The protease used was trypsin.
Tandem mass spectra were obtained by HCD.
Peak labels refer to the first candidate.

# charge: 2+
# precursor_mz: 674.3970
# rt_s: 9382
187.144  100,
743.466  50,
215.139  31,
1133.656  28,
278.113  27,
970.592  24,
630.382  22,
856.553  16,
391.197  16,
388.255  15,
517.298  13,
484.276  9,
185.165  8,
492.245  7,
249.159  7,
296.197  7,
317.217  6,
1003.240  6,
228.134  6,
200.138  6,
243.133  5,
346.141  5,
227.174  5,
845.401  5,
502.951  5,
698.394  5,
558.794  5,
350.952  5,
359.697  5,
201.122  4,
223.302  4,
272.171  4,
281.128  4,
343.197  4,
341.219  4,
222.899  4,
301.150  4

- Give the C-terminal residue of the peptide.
  K, that is, lysine.

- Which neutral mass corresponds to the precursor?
  Neutral mass: 1346.779 Da; formula: (m/z − 1.00728) × 2.

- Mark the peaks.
  187.144 is a2 | 743.466 is y7 | 215.139 is b2 | 1133.656 is y10 | 278.113 is internal-YN | 970.592 is y9 | 630.382 is y6 | 856.553 is y8 | 391.197 is internal-LYN | 388.255 is y4 | 517.298 is y5 | 492.245 is b4 | 317.217 is y3 | 228.134 is internal-NI | 200.138 is internal-NI-CO | 243.133 is internal-IE | 227.174 is internal-II | 341.219 is internal-NII

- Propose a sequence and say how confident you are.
  TLYNIIIEAGIK
Confidence in the match: 99%

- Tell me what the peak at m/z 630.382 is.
  The ion y6 gives the peak at m/z 630.382; it corresponds to the last 6 residues (IEAGIK), charge 1+.

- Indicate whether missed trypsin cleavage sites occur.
  Missed sites: 0.

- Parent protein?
  Glycine--tRNA ligase (glyQS, Q8KAB1), residues 134 to 145.